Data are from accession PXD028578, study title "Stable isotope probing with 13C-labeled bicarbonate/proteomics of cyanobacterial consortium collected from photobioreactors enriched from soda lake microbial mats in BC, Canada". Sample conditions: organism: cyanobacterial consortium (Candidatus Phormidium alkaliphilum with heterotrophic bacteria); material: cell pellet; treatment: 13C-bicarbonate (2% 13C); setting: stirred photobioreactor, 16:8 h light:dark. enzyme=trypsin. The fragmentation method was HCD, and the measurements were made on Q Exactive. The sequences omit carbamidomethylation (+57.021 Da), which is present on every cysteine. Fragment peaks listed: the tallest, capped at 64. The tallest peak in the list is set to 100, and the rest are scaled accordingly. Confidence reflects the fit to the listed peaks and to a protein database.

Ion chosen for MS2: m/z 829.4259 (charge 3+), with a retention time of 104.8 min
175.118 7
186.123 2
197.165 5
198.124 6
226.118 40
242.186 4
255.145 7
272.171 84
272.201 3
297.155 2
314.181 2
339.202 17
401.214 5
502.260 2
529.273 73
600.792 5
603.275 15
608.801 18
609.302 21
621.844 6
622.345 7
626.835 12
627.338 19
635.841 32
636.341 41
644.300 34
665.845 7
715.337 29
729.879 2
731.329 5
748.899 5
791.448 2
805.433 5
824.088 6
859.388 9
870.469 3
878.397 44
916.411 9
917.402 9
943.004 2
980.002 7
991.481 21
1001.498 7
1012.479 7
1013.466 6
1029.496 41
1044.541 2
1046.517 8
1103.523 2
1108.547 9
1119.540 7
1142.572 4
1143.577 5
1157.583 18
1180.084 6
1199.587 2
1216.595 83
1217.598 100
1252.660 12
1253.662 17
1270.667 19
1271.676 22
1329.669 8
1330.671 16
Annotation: 175.12: y(1)+, 186.12: b(2)+, 198.12: PQ-CO internal, 226.12: PQ internal, 242.19: LK internal, 255.15: y(2)-NH3+, 272.17: y(2)+, 297.16: b(3)-NH3+, 314.18: b(3)+, 339.20: LPQ internal, 401.21: b(4)+, 529.27: y(5)+, 603.28: b(6)+, 608.80: y(11)++, 609.30: y(11)++ isotope, 626.84: b(12)-H2O++, 627.34: b(12)-H2O++ isotope, 635.84: b(12)++, 636.34: b(12)++ isotope, 644.30: y(6)+, 715.34: y(7)+, 731.33: b(7)+, 805.43: y(15)-H2O++, 859.39: b(8)+, 878.40: y(8)+, 916.41: b(9)+, 991.48: y(9)+, 1001.50: a(10)+, 1029.50: b(10)+, 1119.54: y(10)+, 1142.57: y(21)-NH3++, 1157.58: b(11)+, 1216.60: y(11)+, 1217.60: y(11)+ isotope, 1252.66: b(12)-H2O+, 1253.66: b(12)-H2O+ isotope, 1270.67: b(12)+, 1271.68: b(12)+ isotope, 1329.67: y(12)+
Candidates:
  KGQSSDQQGLKLPQIYAN(+0.98)GAEPR (firm)
Mods: deamidation on N18; Molecular formula: C106H172N32O37; Calculated monoisotopic mass: 2485.2561 Da; Explained intensity: 87%; Observed mass: 2485.256 Da